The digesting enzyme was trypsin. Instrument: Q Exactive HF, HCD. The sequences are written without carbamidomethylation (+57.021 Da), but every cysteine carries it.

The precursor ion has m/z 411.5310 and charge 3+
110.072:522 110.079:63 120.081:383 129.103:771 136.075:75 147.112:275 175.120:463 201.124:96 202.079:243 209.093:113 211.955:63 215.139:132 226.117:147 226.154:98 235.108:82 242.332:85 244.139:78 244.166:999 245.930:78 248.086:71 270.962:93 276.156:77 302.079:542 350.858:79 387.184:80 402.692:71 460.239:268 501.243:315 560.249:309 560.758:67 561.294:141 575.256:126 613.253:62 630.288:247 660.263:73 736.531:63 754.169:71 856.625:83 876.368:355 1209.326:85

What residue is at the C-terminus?
K, that is, lysine.

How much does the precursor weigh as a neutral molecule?
Take the m/z, subtract 1.00728, multiply what remains by 3, and you get 1231.571 Da.

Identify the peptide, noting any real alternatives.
{"LDKDWDSEPK": "99%"}

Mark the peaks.
244.166	y2
129.103	y1-H2O
876.368	y7
560.249	y9++
147.112	y1
460.239	y4
226.154	y2-H2O
201.124	a2

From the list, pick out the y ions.
y1, y2, y4, y7 and y9.

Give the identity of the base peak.
The ion y2 gives the peak at m/z 244.166; it corresponds to the last 2 residues (PK), charge 1+.

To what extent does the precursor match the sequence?
Calculated m/z 411.5313 implies an error of -0.7 ppm.